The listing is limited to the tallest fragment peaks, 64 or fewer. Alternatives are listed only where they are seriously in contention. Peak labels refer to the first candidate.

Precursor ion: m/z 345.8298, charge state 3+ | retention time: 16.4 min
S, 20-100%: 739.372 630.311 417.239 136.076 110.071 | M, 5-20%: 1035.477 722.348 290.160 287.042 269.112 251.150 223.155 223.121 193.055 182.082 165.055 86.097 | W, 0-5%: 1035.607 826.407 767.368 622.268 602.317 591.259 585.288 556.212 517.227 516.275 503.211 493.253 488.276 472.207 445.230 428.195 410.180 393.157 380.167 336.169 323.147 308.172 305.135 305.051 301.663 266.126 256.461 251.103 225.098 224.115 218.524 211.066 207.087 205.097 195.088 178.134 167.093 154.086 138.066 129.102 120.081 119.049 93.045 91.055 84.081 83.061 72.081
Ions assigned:
ion	m/z
y1 +Y	182.082
y2 +S	269.112
y5 +ANH	591.259
b2 +HI	251.150
b3 +G	308.172
b4 +H	445.230
b4^2	223.121
b5 +A	516.275
b6 +N	630.311
b7 +H	767.368
y2-H2O	251.103
b3-H2O	290.160
a2	223.155
a4	417.239
a5	488.276
a6	602.317
a7	739.372
p	1035.477
internal GH-CO	167.093
internal GH	195.088
internal HS-H2O	207.087
internal HS	225.098
internal GHA	266.126
internal HAN	323.147
internal GHAN	380.167
internal ANHS	410.180
imm(L/I)	86.097
imm(H)	110.071
imm(Y)	136.076
ID: HIGHANHSY
Chance of being right: 99%
Precursor error: -0.6 ppm | Bonds covered: 7 of 8 | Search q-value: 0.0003 | Protein match: Transcriptional enhancer factor TEF-1 (TEAD1, P28347) | Residues the ladder does not order: H1-I2

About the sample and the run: organism=Homo sapiens. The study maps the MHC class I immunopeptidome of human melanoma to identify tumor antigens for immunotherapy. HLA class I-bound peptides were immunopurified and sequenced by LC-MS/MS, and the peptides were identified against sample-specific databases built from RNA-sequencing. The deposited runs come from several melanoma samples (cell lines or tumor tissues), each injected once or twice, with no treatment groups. Conditions of this sample: extract: MHC class I immunoprecipitated peptides. Digestion protocol: none (no protease). For these measurements the instrument was orbitrap.